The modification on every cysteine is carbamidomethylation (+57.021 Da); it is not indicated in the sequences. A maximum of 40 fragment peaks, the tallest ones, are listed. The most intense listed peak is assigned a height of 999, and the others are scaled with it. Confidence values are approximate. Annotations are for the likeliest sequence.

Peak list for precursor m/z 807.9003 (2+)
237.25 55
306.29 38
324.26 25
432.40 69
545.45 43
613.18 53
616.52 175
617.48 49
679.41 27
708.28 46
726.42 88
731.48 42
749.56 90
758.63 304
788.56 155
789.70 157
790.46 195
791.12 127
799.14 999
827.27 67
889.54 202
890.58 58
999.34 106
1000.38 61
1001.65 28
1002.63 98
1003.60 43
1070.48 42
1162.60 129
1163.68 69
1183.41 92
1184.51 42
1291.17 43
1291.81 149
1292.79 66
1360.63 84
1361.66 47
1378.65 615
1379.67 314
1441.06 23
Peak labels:
432.40  y4
545.45  y5
616.52  y6
731.48  y7
788.56  y8
889.54  y9
1002.63  y10
1162.60  y11
1291.81  y12
1378.65  y13
758.63  y14++
237.25  b2
324.26  b3
613.18  b5
726.42  b6
827.27  b7
999.34  b9
1070.48  b10
1183.41  b11
1360.63  y13-H2O
749.56  y14-H2O++
306.29  b3-H2O
708.28  b6-H2O
799.14  parent-H2O++
617.48  y6 isotope
890.58  y9 isotope
1000.38  b9 isotope
1003.60  y10 isotope
1163.68  y11 isotope
1184.51  b11 isotope
1292.79  y12 isotope
1379.67  y13 isotope
Candidates, best first:
1) VHSECLTGDALGSLR, probability 99%
Modifications: only the fixed ones
Elemental formula: C66H111N21O24S
Precursor error: +1.8 ppm
Matched intensity: 87%
Bonds covered: 11 of 14
Source protein: Riboflavin biosynthesis protein RibBA (ribA, A0ABT6F3F4)
Position in protein: 265-279
Neutral mass: 1613.786 Da
Stretches of unproven order: G12-R15

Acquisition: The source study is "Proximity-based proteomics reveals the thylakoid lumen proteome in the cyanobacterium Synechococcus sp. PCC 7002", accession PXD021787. The study's record names Synechococcus sp. and Picosynechococcus sp. PCC 7002. Sample conditions: strain: PCC 7002; material: cells; medium: A+ medium, 37 °C, continuous light; treatment: biotin-phenol 2.5 mM 30 min then H2O2 10 mM 1 min (APEX2 labelling); extract: streptavidin enrichment of biotinylated proteins, on-bead trypsin digest. The digestion used trypsin. The spectra were recorded on Q Exactive HF-X. Fragments were measured at unit resolution, so match them within 0.5 m/z.